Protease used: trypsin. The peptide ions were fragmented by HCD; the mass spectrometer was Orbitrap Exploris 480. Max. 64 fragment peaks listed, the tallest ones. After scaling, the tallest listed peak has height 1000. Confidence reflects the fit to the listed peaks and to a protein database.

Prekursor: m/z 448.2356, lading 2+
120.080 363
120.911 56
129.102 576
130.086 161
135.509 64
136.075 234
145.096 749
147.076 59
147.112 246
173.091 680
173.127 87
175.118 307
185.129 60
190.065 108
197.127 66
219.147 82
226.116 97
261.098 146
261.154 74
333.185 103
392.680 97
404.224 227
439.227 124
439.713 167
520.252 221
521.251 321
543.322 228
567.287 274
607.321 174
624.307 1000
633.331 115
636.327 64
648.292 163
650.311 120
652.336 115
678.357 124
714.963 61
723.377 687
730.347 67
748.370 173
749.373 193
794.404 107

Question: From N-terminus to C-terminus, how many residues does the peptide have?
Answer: 9 residues in total.

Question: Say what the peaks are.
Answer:
mz,ion
136.075,immonium Y
145.096,a2
173.091,b2
175.118,y1
333.185,y3
404.224,y4
439.227,precursor-18^2
439.713,precursor-17^2
567.287,y5
624.307,y6
723.377,y7
794.404,y8

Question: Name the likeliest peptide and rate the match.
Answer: {"TAVGYAGTR": 0.99}

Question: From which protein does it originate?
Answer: C2H2-type domain-containing protein (CELE_F34D10.4, Q19994), residues 485 to 493.